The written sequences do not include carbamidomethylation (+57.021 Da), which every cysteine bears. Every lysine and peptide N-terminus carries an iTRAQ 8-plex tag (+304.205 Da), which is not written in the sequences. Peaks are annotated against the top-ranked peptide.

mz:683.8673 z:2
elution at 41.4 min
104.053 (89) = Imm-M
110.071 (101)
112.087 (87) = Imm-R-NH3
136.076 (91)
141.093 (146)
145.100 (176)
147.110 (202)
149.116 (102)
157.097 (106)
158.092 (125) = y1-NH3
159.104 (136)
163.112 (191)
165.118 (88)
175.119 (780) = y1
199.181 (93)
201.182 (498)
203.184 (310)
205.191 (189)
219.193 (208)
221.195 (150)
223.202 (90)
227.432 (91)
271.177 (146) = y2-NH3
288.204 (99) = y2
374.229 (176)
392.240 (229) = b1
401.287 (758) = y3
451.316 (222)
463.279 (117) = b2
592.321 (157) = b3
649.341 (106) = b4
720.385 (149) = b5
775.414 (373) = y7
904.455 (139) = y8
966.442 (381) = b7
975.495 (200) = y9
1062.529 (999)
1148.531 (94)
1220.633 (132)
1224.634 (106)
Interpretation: SAEGAMDLLR (prob. 99%)
Mods: only the fixed ones; Elemental formula: C50[13C]7H99N16[15N]O19S; Precursor mass error: -2.1 ppm; Share of listed intensity explained: 46%; Bonds covered: 8 of 9; Measured neutral mass: 1365.720 Da

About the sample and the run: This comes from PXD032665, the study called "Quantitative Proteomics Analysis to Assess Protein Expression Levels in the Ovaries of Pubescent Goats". The sample was taken from Capra hircus. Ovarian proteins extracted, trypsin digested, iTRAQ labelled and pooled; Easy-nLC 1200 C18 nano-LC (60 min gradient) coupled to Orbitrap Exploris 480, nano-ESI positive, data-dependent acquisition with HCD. Sample details: strain: Anhui white goat; material: ovary; itraq mix: prepubertal and pubertal ovaries. The enzyme used for digestion was trypsin.